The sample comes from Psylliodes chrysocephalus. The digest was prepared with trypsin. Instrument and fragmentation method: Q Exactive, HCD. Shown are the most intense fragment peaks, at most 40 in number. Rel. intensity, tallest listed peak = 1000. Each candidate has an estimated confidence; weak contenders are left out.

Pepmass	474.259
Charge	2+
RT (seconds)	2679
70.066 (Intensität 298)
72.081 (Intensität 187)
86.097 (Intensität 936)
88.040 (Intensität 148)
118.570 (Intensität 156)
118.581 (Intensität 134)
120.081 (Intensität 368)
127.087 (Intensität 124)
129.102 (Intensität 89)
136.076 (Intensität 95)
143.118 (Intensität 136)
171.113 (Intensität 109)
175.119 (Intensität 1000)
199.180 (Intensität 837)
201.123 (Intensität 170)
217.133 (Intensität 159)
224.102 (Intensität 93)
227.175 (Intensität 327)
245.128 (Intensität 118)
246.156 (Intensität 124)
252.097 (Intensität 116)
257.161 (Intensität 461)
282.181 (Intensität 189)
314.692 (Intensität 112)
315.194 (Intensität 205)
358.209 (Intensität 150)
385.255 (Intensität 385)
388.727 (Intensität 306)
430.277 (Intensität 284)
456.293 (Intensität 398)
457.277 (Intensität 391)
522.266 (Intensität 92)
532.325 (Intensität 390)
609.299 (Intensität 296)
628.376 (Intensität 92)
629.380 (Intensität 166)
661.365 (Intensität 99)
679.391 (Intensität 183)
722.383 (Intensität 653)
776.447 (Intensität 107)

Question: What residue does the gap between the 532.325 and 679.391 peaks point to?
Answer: The separation is 147.066, consistent with phenylalanine (F) at residue mass 147.068.

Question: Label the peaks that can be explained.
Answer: 175.119 -> y1, 86.097 -> imm(L/I), 532.325 -> y4, 385.255 -> y3, 120.081 -> imm(F), 388.727 -> y6²⁺, 70.066 -> imm(P), 679.391 -> y5, 252.097 -> b3-NH3, 776.447 -> y6

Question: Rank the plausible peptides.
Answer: NGPFFPLR
How sure: very high

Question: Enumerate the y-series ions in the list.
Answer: y1, y3, y4, y5 and y6.

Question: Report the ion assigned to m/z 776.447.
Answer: m/z 776.447 is due to y6, that is, the last 6 residues (PFFPLR), charge 1+.